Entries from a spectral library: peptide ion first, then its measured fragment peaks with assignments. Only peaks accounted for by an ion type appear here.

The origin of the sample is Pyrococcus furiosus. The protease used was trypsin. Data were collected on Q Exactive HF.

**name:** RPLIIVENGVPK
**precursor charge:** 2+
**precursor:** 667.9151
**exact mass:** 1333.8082
#Ion m/z  Intensity  ion
129.10  25  y1-H2O
130.09  2  y1-NH3
147.11  21  y1
226.16  19  y2-H2O
244.17  100  y2
468.28  2  b8 2+
480.33  3  b4
496.80  5  b9 2+
593.42  4  b5
659.41  2  precursor-NH3 2+
692.48  9  b6
821.52  5  b7
992.59  28  b9
1063.66  53  y10-H2O
1091.66  38  b10
END
Chance of being right: 0.99